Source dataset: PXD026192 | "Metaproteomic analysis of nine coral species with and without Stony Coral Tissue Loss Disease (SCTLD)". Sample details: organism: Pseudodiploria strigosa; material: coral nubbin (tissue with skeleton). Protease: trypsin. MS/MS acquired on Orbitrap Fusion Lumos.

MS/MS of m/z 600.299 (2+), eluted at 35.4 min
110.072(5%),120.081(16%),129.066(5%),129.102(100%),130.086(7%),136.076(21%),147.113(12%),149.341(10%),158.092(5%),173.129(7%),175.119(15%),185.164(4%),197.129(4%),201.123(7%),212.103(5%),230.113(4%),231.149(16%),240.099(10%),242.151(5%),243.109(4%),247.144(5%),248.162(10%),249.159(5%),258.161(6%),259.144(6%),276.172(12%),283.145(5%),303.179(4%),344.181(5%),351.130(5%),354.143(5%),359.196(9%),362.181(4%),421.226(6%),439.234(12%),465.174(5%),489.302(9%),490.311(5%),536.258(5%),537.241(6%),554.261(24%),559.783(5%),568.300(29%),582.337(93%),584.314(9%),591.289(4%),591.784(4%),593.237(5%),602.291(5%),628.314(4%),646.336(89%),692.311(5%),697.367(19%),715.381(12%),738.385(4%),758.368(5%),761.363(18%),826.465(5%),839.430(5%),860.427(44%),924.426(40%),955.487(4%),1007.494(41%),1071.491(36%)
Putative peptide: KFYDPVM[Oxidation]GAR
Assignment confidence: firm
Modified residues: oxidation on M7
Formula: C54H82N14O15S
Monoisotopic mass: 1198.5805 Da
Intensity explained: 62%
Cleavages seen: 6 of 9
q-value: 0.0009
Observed mass: 1198.583 Da
Order not shown by the fragments: P5-M7, G8-A9
Explained peaks: F immonium at 120.08 | Y immonium at 136.08 | y1-NH3 at 158.09 | y1 at 175.12 | b2-H2O at 258.16 | b2-NH3 at 259.14 | b2 at 276.17 | y3 at 303.18 | b3-H2O at 421.23 | b3 at 439.23 | y9++ at 536.26 | b4-NH3 at 537.24 | b4 at 554.26 | precursor-CH4SO++ at 568.30 | y6-CH4SO at 582.34 | precursor-H2O++ at 591.29 | precursor-NH3++ at 591.78 | y6 at 646.34 | y7-CH4SO at 697.37 | y7 at 761.36 | y8-CH4SO at 860.43 | y8 at 924.43 | y9-CH4SO at 1007.49 | y9 at 1071.49